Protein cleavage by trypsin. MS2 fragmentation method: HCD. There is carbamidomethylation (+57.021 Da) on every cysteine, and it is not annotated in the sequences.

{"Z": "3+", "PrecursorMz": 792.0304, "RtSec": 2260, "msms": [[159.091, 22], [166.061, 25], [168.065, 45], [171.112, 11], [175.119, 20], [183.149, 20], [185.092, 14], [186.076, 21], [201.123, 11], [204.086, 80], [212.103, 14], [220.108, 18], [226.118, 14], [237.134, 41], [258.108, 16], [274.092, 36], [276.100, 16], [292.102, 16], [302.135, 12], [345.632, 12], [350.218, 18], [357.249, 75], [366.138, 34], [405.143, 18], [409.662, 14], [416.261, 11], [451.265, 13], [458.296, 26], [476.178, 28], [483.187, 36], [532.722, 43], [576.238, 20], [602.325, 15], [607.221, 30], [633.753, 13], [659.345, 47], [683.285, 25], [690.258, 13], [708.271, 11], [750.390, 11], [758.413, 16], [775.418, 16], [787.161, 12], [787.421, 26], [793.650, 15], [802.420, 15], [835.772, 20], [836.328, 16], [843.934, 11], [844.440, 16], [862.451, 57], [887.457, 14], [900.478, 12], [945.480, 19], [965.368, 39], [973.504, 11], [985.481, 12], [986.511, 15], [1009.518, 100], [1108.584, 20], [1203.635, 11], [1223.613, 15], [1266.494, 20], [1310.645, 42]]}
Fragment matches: 357.25 y3, 458.30 y4, 775.42 y7, 862.45 y8, 1009.52 y9, 1108.58 y10, 1223.61 y11, 1310.65 y12, 985.48 y18^2, 276.10 b2, 405.14 b3, 476.18 b4, 607.22 b5, 708.27 b6, 836.33 b7, 965.37 b8, 1266.49 b11, 844.44 y8-18, 212.10 b2-64, 690.26 b6-18, 302.14 int(VSD)
Interpretation: M(ox)QEAMTQEVSDVFSDTTTPIK
Estimated probability: 99%
PTMs: oxidation on M1 | Molecular formula: C99H160N24O39S2 | Calculated monoisotopic mass: 2373.0716 Da | Matched intensity: 39% | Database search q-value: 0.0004 | Neutral mass: 2373.069 Da | Order not shown by the fragments: M1-Q2, D15-T17, P19-K21